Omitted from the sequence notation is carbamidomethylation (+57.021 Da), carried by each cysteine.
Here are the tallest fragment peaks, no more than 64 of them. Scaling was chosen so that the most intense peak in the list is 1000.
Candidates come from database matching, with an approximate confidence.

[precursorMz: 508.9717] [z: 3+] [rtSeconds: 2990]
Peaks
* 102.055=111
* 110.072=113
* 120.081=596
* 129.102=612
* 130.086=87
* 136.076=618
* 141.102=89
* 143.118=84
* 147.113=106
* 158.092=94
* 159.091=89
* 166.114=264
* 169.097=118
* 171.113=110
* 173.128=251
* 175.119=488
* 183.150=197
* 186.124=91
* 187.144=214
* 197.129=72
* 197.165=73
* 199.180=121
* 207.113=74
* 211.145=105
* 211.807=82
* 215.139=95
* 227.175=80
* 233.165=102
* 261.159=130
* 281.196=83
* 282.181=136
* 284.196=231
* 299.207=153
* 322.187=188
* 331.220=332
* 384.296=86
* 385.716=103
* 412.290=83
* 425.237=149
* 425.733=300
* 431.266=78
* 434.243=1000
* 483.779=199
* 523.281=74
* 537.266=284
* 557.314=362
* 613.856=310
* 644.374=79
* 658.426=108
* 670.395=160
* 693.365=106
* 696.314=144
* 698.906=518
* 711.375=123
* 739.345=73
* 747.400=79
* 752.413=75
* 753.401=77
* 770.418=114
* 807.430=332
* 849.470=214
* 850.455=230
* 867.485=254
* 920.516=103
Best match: KGLLFVPPNIDRR [near certain, 99%]
Formula: C70H117N21O17
Calculated mass: 1523.8936 Da
Mass error: -0.2 ppm
Matched intensity: 67%
Cleavages seen: 9 of 12
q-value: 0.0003
Neutral mass: 1523.893 Da
Order taken from the database: P8-D11
Annotation: 120.08 [immonium F]; 141.10 [b3-H2O^2]; 143.12 [int(GL-CO)]; 158.09 [y1-NH3]; 166.11 [y2^2]; 169.10 [b2-NH3]; 171.11 [int(GL)]; 175.12 [y1]; 186.12 [b2]; 197.13 [int(VP)]; 199.18 [int(LL-CO)]; 227.18 [int(LL)]; 233.17 [int(LF-CO)]; 261.16 [int(LF)]; 281.20 [b3-H2O]; 282.18 [b3-NH3]; 284.20 [int(GLL)]; 299.21 [b3]; 331.22 [y2]; 384.30 [a4]; 385.72 [y6^2]; 412.29 [b4]; 425.24 [y7-H2O^2]; 425.73 [y7-NH3^2]; 431.27 [int(GLLF)]; 434.24 [y7^2]; 483.78 [y8^2]; 537.27 [int(PPNID)]; 557.31 [y9^2]; 613.86 [y10^2]; 658.43 [b6]; 670.40 [y11^2]; 693.37 [int(PPNIDR)]; 698.91 [y12^2]; 752.41 [y6-H2O]; 753.40 [y6-NH3]; 770.42 [y6]; 849.47 [y7-H2O]; 850.46 [y7-NH3]; 867.49 [y7]

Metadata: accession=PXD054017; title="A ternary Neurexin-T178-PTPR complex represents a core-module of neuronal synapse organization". Species listed for the study: Mus musculus and Rattus norvegicus. Digested with trypsin.